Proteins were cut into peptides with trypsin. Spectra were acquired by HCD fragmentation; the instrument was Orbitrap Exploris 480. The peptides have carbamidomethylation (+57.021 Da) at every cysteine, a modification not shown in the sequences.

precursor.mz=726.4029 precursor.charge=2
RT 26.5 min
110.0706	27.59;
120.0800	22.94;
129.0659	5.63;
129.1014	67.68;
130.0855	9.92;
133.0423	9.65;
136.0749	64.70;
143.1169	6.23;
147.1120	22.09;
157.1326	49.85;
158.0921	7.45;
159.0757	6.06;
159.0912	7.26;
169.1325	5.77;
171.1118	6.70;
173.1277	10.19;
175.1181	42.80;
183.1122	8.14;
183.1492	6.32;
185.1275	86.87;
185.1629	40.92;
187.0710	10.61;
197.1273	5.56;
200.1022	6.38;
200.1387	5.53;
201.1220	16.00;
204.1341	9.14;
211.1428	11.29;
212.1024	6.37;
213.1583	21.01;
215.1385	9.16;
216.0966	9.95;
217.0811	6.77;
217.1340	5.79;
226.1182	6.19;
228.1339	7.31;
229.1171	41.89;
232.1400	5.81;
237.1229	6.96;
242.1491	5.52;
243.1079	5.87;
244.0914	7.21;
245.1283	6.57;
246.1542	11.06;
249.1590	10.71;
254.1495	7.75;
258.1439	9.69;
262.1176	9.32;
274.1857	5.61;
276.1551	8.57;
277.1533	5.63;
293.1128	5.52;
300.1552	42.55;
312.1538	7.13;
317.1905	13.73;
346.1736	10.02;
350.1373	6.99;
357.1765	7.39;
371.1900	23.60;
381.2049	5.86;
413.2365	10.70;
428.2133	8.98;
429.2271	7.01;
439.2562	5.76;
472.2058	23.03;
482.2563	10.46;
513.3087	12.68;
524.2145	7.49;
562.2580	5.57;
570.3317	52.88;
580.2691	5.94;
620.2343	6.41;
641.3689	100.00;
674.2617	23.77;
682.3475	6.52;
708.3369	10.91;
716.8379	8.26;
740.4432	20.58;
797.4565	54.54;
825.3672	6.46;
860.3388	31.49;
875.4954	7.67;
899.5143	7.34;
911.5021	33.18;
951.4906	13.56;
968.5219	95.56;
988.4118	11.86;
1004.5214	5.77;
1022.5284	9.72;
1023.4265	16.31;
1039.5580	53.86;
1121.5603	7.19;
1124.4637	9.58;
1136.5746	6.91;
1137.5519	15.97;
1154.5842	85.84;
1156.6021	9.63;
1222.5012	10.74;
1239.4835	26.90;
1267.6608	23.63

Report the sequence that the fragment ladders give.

The neutral mass of the precursor (m/z 726.4029, 2+) is 1450.791 Da.

In the y series, reading runs from the C-terminus and begins at water plus a proton (19.018):
y1 175.1181: +156.1003 = R
y2 246.1542: +71.0361 = A
y3 317.1905: +71.0363 = A
y5 513.3087: +196.1182 = maybe P + V; order not shown
y6 570.3317: +57.0230 = G
y7 641.3689: +71.0372 = A
y8 740.4432: +99.0743 = V
y9 797.4565: +57.0133 = G
y10 911.5021: +114.0456 = N
y11 968.5219: +57.0198 = G
y12 1039.5580: +71.0361 = A
y13 1154.5842: +115.0262 = D
y14 1267.6608: +113.0766 = L/I
Difference between MH+ and the last y ion: 184.14 = maybe A + L/I; order not shown

From a start of one proton (1.007), the b ions read from the N-terminal end:
b2 185.1275: +184.1202 = maybe A + L/I; order not shown
b4 413.2365: +228.1090 = maybe D + L/I, or E + V, or M + P; order not shown

Combined: [184.1202]LDAGNGVAG[196.1182]AAR. These steps give only the mass of each gap. Mass does not tell L from I, so L stands for either.

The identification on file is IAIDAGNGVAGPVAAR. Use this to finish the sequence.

184.1202 Da is IA, whose residues add up to 184.121.
196.1182 Da is PV, whose residues add up to 196.121.
Peptide mass: 1450.789 Da (calculated).

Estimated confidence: 0.99
Identified fragments: 129.0659 AG internal, 143.1169 VA-CO internal, 157.1326 a2, 158.0921 y1-NH3, 159.0757 DA-CO internal, 169.1325 PV-CO internal, 171.1118 VA internal, 175.1181 y1, 185.1275 b2, 187.0710 DA internal, 197.1273 PV internal, 201.1220 ID-CO internal, 226.1182 AGP internal, 228.1339 GVA internal, 229.1171 ID internal, 242.1491 VAA internal, 243.1079 AGN internal, 244.0914 DAG internal, 246.1542 y2, 254.1495 GPV internal, 300.1552 AID internal, 317.1905 y3, 357.1765 IDAG internal, 371.1900 AIDA internal, 413.2365 b4, 513.3087 y5, 570.3317 y6, 641.3689 y7, 740.4432 y8, 797.4565 y9, 911.5021 y10, 951.4906 y11-NH3, 968.5219 y11, 1022.5284 y12-NH3, 1039.5580 y12, 1136.5746 y13-H2O, 1137.5519 y13-NH3, 1154.5842 y13, 1267.6608 y14